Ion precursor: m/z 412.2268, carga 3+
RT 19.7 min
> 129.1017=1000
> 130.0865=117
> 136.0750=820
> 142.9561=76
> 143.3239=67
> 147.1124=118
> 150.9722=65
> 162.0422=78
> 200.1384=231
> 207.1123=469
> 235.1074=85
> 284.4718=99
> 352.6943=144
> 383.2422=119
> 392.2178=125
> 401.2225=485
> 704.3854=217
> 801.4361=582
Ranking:
1. AYAKPPSHHVK	near certain
Modifications: none
Formula: C57H87N17O14
Monoisotopic mass: 1233.6618 Da
Share of listed intensity explained: 92%
Bonds covered: 5 of 10
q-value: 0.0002
Source protein: TANK-binding kinase 1-binding protein 1 (TBKBP1, A7MCY6)
Position in protein: 443-453
Species: Homo sapiens
Stretches of unproven order: A1-Y2, A3-K4, P6-H8, H9-V10
Fragment annotation: y1-H2O (129.1017) | y1-NH3 (130.0865) | imm. Y (136.0750) | y1 (147.1124) | internal AK (200.1384) | a2 (207.1123) | b2 (235.1074) | y6(2+) (352.6943) | y3 (383.2422) | y7-H2O(2+) (392.2178) | y7(2+) (401.2225) | y6 (704.3854) | y7 (801.4361)

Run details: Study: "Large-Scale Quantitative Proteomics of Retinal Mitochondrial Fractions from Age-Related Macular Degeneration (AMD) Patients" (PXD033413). The sample derives from Homo sapiens. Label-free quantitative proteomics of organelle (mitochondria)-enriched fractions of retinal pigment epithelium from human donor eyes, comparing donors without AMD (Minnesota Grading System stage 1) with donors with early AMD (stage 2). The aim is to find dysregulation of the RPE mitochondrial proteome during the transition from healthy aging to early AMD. The sample: material: retinal pigment epithelium, organelle-enriched fraction; clinical group: early AMD (Minnesota Grading System stage 2). Digestion was done with trypsin. For these measurements the instrument was Orbitrap Fusion Lumos.